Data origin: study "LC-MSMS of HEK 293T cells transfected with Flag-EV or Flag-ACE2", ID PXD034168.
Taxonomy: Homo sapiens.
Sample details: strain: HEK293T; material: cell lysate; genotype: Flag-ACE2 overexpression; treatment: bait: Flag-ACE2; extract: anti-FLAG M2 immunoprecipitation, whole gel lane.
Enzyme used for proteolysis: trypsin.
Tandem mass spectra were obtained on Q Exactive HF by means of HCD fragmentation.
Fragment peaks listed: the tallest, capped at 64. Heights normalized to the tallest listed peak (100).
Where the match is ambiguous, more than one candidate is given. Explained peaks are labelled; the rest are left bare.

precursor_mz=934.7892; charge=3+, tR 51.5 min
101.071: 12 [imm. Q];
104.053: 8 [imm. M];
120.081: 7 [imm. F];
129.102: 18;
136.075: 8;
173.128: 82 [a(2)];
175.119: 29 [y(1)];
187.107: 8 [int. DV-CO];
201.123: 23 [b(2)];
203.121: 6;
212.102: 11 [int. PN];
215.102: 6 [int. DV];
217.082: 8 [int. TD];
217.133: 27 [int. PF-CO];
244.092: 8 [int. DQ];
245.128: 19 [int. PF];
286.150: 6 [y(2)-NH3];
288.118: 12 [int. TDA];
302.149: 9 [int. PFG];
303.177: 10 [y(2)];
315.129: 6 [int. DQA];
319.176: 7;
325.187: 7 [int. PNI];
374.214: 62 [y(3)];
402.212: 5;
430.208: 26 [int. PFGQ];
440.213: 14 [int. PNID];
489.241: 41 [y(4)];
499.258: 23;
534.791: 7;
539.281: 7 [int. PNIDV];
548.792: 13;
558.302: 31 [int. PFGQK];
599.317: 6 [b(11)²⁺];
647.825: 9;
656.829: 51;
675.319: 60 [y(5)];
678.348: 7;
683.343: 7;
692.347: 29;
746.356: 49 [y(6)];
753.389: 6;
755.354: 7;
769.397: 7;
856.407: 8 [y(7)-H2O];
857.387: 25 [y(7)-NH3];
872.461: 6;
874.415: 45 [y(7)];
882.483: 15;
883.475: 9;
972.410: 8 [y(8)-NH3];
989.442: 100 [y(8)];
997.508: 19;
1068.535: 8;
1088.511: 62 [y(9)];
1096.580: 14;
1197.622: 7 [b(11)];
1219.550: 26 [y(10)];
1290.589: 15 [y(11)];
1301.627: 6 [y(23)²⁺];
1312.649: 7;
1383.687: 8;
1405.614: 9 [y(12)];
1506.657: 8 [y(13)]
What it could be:
1. TVPFGQKPNIDVTDAMVDQAWDAQR, 99%
Modified residues: none; Formula: C122H188N34O40S; Precursor error: +0.5 ppm; Explained intensity: 76%; Bond coverage: 15 of 24; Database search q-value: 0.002; Precursor neutral mass: 2801.346 Da; Residues whose order the peaks leave open: T1-V2, P3-D11